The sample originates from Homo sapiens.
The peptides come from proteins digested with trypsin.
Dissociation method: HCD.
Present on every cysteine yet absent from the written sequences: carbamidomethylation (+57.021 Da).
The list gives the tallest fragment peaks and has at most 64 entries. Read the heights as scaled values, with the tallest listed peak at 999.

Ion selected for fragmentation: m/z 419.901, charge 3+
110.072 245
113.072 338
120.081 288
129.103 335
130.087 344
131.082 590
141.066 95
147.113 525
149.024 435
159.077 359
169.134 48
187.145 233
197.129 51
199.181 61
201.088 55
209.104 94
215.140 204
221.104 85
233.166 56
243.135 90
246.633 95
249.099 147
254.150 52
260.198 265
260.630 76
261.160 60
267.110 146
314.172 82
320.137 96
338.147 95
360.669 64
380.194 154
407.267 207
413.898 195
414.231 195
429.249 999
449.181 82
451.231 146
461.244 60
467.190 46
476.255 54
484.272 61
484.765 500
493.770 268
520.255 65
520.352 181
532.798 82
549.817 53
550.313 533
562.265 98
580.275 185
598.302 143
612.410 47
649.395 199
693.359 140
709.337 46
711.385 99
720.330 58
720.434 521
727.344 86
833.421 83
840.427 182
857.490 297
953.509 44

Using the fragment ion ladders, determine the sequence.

The 3+ precursor at m/z 419.901 corresponds to a neutral mass of 1256.681 Da.

Starting from water plus a proton (19.018), the y series reads from the C-terminus:
y1 147.113: +128.095 = K
y2 260.198: +113.085 = L/I
y3 407.267: +147.069 = F
y4 520.352: +113.085 = L/I
y5 649.395: +129.043 = E
y6 720.434: +71.039 = A
y7 857.490: +137.056 = H
Intact peptide (MH+) less the final y ion: 400.20 = an unresolved gap

What the steps support is <gap 400.20>HAELFLK; they leave the rest open. L stands for leucine or isoleucine, which have the same mass.

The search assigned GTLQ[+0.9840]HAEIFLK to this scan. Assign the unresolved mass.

The gap of 400.20 is GTLQ[+0.9840], calculated 400.196.
Calculated mass 1256.676 Da; observed 1256.681 Da.

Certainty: 0.99
Marked peaks: 110.072 Imm-H | 120.081 Imm-F | 129.103 y1-H2O | 130.087 y1-NH3 | 131.082 a2 | 141.066 b2-H2O | 147.113 y1 | 159.077 b2 | 187.145 int TL-CO | 197.129 int TL-H2O | 201.088 int AE | 209.104 int HA | 215.140 int TL | 233.166 int IF-CO | 243.135 int LQ[+0.9840] | 254.150 b3-H2O | 260.198 y2 | 260.630 b5-H2O^2+ | 261.160 int IF | 267.110 int Q[+0.9840]H | 314.172 int AEI | 338.147 int Q[+0.9840]HA | 360.669 b7-H2O^2+ | 380.194 int LQ[+0.9840]H | 407.267 y3 | 413.898 parent-H2O^3+ | 414.231 parent-H2O^3+ iso1 | 429.249 y7^2+ | 451.231 int LQ[+0.9840]HA | 461.244 int AEIF | 467.190 int Q[+0.9840]HAE | 484.765 y8-H2O^2+ | 493.770 y8^2+ | 520.255 b5-H2O | 520.352 y4 | 550.313 y9^2+ | 649.395 y5 | 720.330 b7-H2O | 720.434 y6 | 833.421 b8-H2O | 857.490 y7